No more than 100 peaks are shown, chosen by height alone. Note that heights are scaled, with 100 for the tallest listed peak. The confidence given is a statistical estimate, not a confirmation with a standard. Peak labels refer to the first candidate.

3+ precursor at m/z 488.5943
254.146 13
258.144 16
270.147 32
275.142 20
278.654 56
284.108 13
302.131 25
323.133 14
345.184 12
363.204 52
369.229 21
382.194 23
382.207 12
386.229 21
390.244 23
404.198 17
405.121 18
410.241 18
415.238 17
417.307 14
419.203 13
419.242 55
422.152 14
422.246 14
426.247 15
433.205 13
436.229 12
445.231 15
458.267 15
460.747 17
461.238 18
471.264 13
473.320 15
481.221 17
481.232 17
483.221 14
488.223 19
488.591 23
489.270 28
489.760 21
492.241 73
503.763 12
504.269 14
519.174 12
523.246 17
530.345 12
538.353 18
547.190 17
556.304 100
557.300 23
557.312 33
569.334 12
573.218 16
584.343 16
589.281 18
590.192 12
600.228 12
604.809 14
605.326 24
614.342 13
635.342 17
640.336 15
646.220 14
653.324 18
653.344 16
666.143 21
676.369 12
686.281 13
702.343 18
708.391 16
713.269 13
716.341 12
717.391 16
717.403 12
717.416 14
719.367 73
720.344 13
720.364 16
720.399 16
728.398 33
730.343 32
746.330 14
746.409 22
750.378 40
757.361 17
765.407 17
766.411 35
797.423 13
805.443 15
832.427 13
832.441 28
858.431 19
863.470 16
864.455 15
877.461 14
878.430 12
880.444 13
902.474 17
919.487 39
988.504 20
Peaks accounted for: y3 +MIR at 419.242, y4 +H at 556.304, y4^2+ at 278.654, y5 +Y at 719.367, y6 +L at 832.441, y7 +S at 919.487, y8^2+ +S at 503.763, b2 +KE at 258.144, b3 +S at 345.184, b4 +L at 458.267, y4-NH3^2+ at 270.147, y5-NH3 at 702.343, y7-NH3 at 902.474, y8-H2O at 988.504, b7-NH3 at 728.398, p^3+ at 488.591, internal-HMI at 382.194, y8^2+ M+1 at 504.269, y4 M+1 at 557.312, y5 M+1 at 720.364
Likeliest peptide: KESLSSLYHMIR, 99%
Modifications: none
Precursor mass error: +0.6 ppm
Cleavages seen: 8 of 11
Observed mass: 1462.761 Da
Order not fixed by the main ion series: K1-E2, M10-R12

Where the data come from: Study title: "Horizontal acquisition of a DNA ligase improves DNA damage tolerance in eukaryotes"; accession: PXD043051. The sample was sourced from Adineta vaga. Sample conditions: material: whole animal soluble protein extract. The digest was prepared with trypsin. Spectra from timsTOF Pro.